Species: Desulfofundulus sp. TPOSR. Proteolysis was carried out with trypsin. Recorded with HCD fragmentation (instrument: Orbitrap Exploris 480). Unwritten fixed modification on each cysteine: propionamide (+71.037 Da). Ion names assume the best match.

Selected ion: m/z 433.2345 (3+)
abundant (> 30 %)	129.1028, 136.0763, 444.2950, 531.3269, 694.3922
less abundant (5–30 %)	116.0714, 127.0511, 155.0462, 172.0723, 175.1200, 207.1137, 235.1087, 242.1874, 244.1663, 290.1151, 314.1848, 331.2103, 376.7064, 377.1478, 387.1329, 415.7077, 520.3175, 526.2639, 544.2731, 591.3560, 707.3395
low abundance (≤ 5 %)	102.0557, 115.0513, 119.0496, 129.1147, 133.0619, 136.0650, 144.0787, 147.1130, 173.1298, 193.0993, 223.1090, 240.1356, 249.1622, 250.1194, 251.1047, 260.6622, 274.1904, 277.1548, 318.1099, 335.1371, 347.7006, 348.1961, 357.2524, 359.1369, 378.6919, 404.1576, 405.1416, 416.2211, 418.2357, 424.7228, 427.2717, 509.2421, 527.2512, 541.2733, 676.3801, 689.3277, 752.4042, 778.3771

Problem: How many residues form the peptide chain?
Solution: Length: 11 residues.

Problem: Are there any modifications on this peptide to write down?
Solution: None to report.

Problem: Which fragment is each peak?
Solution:
136.0763 → imm(Y)
544.2731 → b5
244.1663 → y2
707.3395 → b6
520.3175 → y4
116.0714 → y1
591.3560 → y5
526.2639 → b5-18
357.2524 → y3
348.1961 → internal AYI
689.3277 → b6-18
260.6622 → y4^2
778.3771 → b7
527.2512 → b5-17
240.1356 → b2-17
102.0557 → imm(E)

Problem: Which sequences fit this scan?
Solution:
* KQTEGYAYIKP, probability 0.99

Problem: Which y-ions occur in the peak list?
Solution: y1, y2, y3, y4 and y5.